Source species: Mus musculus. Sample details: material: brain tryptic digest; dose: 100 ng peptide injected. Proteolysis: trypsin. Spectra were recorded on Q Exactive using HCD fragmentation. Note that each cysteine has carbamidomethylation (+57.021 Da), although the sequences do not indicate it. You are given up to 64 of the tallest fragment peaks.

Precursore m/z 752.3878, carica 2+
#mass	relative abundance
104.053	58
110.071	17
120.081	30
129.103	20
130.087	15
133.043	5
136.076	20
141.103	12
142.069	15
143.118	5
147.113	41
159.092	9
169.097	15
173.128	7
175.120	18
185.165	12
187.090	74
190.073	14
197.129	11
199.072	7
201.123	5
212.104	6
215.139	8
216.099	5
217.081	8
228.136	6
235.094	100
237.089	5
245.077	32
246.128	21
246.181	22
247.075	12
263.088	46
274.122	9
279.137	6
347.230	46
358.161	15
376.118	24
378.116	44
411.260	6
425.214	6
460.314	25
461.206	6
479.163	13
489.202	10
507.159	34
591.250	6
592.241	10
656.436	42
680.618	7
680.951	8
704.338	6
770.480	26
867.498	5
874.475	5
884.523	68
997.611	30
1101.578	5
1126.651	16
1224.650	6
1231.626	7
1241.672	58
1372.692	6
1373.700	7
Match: MMDEINNPVLTVK
Confidence: very high, 99%
Mods: none
Error: +9.1 ppm
Matched intensity: 69%
Cleavages seen: 10 of 12
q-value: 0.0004
Observed mass: 1502.761 Da
Termini: one end was not made by the enzyme
Residues the ladder does not order: P8-V9
Fragment ions: 104.05 -> imm M, 129.10 -> y1-H2O, 130.09 -> y1-NH3, 147.11 -> y1, 173.13 -> int. TV-CO, 197.13 -> int. PV, 201.12 -> int. TV, 212.10 -> int. NP, 215.14 -> int. LT, 228.14 -> int. IN, 235.09 -> a2, 245.08 -> b2-H2O, 246.18 -> y2, 247.08 -> int. MD, 263.09 -> b2, 347.23 -> y3, 358.16 -> int. DEI, 376.12 -> int. MDE, 378.12 -> b3, 411.26 -> int. PVLT, 425.21 -> int. NNPV, 460.31 -> y4, 479.16 -> a4, 489.20 -> int. MDEI, 507.16 -> b4, 656.44 -> y6, 770.48 -> y7, 867.50 -> y8-NH3, 884.52 -> y8, 997.61 -> y9, 1126.65 -> y10, 1224.65 -> y11-NH3, 1241.67 -> y11